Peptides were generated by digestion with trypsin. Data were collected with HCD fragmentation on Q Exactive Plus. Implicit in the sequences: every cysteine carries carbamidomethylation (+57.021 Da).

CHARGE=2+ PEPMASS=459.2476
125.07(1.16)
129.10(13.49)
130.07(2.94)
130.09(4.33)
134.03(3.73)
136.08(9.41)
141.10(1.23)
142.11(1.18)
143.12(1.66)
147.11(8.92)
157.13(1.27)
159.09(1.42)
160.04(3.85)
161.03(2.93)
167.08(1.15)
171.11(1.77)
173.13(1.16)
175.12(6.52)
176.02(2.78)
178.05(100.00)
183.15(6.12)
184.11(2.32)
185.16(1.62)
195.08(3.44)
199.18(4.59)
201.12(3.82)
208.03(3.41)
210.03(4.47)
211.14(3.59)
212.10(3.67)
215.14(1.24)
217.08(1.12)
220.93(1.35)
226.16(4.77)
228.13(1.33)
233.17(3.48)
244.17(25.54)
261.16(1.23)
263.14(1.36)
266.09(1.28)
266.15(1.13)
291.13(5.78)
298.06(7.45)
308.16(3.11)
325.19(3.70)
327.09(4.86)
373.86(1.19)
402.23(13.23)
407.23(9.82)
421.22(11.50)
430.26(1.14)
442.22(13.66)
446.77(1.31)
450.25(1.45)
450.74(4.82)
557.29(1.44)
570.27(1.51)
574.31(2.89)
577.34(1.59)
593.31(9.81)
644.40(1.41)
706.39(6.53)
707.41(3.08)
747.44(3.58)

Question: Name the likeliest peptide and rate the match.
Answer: NPIWYPK, 99%

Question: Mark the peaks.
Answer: y1-H2O at 129.10, y1-NH3 at 130.09, immonium Y at 136.08, y1 at 147.11, immonium W at 159.09, a2 at 184.11, b2-NH3 at 195.08, b2 at 212.10, y2-H2O at 226.16, y2 at 244.17, b3-NH3 at 308.16, b3 at 325.19, y6(2+) at 402.23, y3 at 407.23, precursor-H2O(2+) at 450.25, precursor-NH3(2+) at 450.74, y4 at 593.31, y5 at 706.39

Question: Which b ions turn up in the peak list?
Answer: b2 and b3.

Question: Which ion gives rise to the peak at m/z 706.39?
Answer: What appears at m/z 706.39 is y5, namely the last 5 residues (IWYPK), charge 1+.